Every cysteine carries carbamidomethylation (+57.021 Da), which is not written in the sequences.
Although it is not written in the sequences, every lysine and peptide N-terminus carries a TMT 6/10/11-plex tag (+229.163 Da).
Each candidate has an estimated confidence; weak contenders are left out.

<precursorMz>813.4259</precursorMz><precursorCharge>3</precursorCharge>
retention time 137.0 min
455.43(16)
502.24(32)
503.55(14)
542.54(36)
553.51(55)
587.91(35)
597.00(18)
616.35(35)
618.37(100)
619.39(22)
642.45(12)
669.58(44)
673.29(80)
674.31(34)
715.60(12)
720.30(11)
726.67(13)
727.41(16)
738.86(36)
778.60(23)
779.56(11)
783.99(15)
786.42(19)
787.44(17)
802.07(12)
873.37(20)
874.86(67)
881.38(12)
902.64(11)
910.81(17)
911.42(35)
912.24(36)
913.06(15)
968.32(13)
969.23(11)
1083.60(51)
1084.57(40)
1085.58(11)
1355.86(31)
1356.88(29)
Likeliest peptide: MGSLPPPPVSYPLSLGNPDDR, strong, 90%
Mods: only the fixed ones
Precursor error: +1.8 ppm
Backbone bonds with an ion: 10 of 20
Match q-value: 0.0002
Assignments: y_4 at 502.24, y_5 at 616.35, y_6 at 673.29, y_7 at 786.42, y_8 at 873.37, y_10 at 1083.60, y_10++ at 542.54, y_17++ at 911.42, b_4 at 618.37, b_7++ at 455.43, b_9++ at 553.51, b_10++ at 597.00, b_11 at 1355.86, b_16++ at 912.24, b_10-H2O++ at 587.91, b_11-H2O++ at 669.58, b_4 M+1 at 619.39, y_6 M+1 at 674.31, y_10 M+1 at 1084.57, b_11 M+1 at 1356.88

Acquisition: Sample source (organism): Paratrimastix pyriformis. Experimental condition: material: cells; tmt channels: differential centrifugation subcellular fractions (LOPIT). Peptides were generated by digestion with trypsin. The instrument was Orbitrap Fusion, and the fragmentation method was CID. Expect fragment mass errors of up to 0.5 m/z.